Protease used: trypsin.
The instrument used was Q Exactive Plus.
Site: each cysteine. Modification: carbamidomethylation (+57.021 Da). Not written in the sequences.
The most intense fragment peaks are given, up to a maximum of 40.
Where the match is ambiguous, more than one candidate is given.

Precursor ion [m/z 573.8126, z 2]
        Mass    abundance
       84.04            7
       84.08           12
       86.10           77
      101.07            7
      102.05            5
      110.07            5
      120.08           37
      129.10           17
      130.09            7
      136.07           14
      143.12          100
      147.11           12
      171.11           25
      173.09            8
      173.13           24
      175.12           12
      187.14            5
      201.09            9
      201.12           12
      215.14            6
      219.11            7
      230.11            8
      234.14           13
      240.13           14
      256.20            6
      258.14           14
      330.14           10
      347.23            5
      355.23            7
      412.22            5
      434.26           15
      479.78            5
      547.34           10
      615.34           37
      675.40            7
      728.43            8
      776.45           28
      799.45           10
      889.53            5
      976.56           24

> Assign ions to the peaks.
175.12 is y1, 615.34 is y5, 728.43 is y6, 201.09 is b2, 330.14 is b3-H2O, 102.05 is a1, 173.09 is a2, 84.04 is imm(E-H2O), 86.10 is imm(L/I), 120.08 is imm(F)

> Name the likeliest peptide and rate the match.
EAFALPETIR, very high
Probable co-eluting peptide: GISLTQLSLSK (2+, m/z 573.84): 147.11 is y1, 171.11 is b2, 234.14 is y2, 258.14 is b3, 347.23 is y3, 434.26 is y4, 547.34 is y5, 675.40 is y6, 776.45 is y7, 889.53 is y8, 976.56 is y9